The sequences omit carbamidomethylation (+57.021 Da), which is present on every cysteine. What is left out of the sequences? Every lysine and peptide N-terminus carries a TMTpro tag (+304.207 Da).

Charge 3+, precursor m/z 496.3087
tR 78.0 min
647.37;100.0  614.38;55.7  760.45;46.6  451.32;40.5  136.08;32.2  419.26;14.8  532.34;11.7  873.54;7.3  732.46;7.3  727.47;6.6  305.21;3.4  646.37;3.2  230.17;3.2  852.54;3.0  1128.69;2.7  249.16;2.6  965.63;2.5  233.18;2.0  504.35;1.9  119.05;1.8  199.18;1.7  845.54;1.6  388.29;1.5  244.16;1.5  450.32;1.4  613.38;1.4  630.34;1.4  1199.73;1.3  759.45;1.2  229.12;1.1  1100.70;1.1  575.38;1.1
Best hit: NLDLLYK (prob. 0.99)
PTMs: only the fixed ones; Calculated monoisotopic mass: 1485.9052 Da; Intensity explained: 91%; Cleavages seen: 6 of 6; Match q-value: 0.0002; Observed mass: 1485.904 Da; Residues the ladder does not order: none
Peak assignments:
451.32: y1 +K
614.38: y2 +Y
727.47: y3 +L
419.26: b1 +N
532.34: b2 +L
647.37: b3 +D
760.45: b4 +L
873.54: b5 +L
630.34: b3-NH3
504.35: a2
732.46: a4
845.54: a5
229.12: int. LD
136.08: immonium Y
305.21: whole tag

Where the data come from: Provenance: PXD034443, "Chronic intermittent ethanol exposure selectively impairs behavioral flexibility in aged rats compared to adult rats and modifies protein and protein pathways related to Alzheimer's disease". The sample was prepared from Rattus norvegicus. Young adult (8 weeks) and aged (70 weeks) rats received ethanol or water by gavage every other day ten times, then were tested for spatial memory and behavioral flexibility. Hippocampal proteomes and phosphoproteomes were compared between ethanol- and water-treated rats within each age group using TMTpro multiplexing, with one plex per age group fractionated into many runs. Sample conditions: material: hippocampus; time: young adult (8 weeks old at start); tmt mix: ethanol gavage and water gavage rats; fraction: 12. Proteins were proteolysed with trypsin. These spectra were measured on Q Exactive HF.